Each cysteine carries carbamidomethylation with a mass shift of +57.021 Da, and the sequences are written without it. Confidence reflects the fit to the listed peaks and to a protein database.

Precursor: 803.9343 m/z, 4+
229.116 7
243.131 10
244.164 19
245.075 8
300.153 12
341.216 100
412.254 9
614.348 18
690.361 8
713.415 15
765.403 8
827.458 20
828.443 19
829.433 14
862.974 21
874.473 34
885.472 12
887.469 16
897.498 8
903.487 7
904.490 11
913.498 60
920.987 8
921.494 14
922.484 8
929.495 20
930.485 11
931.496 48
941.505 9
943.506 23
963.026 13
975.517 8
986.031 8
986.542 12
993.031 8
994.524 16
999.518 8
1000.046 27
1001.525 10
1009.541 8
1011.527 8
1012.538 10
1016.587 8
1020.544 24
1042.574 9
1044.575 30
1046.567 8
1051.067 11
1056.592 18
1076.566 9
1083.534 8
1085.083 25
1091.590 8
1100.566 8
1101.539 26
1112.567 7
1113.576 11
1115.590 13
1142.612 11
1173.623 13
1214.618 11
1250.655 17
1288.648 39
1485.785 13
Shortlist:
* STTLRMLAGLEDVTAGRILIGDTDVTTAPPK | high, 99%
PTMs: none
Elemental formula: C138H238N38O47S
Backbone bonds with an ion: 21 of 30
Stretches of unproven order: T2-R5, L7-A8, G16-I18, G21-D22, P30-K31
What each peak is:
229.116 7 unassigned
243.131 10 LE internal
244.164 19 y2+
245.075 8 ED internal
300.153 12 GLE internal
341.216 100 y3+
412.254 9 y4+
614.348 18 y6+
690.361 8 b6+
713.415 15 y7+
765.403 8 unassigned
827.458 20 y16++
828.443 19 y8+
829.433 14 unassigned
862.974 21 y17++
874.473 34 b8+
885.472 12 y26+++
887.469 16 unassigned
897.498 8 unassigned
903.487 7 unassigned
904.490 11 y18-H2O++
913.498 60 y18++
920.987 8 unassigned
921.494 14 unassigned
922.484 8 unassigned
929.495 20 y9+
930.485 11 unassigned
931.496 48 b9+
941.505 9 unassigned
943.506 23 b18++
963.026 13 y19++
975.517 8 unassigned
986.031 8 unassigned
986.542 12 unassigned
993.031 8 unassigned
994.524 16 unassigned
999.518 8 unassigned
1000.046 27 b19++
1001.525 10 unassigned
1009.541 8 unassigned
1011.527 8 unassigned
1012.538 10 unassigned
1016.587 8 a10+
1020.544 24 y20++
1042.574 9 y30+++
1044.575 30 b10+
1046.567 8 unassigned
1051.067 11 unassigned
1056.592 18 b20++
1076.566 9 y21-NH3++
1083.534 8 y11-H2O+
1085.083 25 unassigned
1091.590 8 unassigned
1100.566 8 unassigned
1101.539 26 y11+
1112.567 7 unassigned
1113.576 11 unassigned
1115.590 13 unassigned
1142.612 11 b22++
1173.623 13 b11+
1214.618 11 y12+
1250.655 17 b24++
1288.648 39 b12+
1485.785 13 unassigned

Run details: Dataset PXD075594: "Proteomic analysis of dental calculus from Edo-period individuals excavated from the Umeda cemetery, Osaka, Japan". Experimental condition: organism: Homo sapiens; material: dental calculus (archaeological). Protein digestion was performed with trypsin. Precursors were fragmented using HCD; instrument: Q Exactive Plus.